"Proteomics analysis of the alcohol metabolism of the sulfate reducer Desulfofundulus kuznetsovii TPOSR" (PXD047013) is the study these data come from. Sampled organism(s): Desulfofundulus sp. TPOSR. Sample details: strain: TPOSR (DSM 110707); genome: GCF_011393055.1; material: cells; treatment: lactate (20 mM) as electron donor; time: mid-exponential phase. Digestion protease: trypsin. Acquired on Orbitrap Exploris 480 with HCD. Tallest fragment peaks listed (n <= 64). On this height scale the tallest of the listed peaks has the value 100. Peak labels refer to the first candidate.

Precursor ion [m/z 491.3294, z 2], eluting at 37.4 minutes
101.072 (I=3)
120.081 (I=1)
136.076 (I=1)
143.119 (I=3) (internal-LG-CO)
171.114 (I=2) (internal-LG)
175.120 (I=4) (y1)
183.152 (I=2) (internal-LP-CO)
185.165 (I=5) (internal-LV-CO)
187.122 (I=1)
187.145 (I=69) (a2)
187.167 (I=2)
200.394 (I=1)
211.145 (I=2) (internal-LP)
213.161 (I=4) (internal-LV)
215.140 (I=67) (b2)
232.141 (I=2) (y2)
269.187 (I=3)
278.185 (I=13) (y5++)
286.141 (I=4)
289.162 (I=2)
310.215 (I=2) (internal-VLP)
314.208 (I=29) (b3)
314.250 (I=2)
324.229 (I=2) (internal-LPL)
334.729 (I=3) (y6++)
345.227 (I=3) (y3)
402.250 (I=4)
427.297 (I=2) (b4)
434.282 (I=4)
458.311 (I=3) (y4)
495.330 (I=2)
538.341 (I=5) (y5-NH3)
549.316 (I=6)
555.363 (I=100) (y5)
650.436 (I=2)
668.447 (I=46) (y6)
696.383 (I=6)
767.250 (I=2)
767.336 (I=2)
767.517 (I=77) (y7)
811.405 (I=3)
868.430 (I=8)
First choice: TLVLPLLGR
Conf.: 0.99
Alternative assignments: none
Elemental formula: C46H84N12O11; Calculated monoisotopic mass: 980.6383 Da; Precursor mass error: +6.1 ppm; Intensity explained: 88%; Backbone bonds with an ion: 7 of 8; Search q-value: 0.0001; Protein: Valine--tRNA ligase (valS, A0A1M6FKP0); Precursor neutral mass: 980.644 Da; Residues the ladder does not order: T1-L2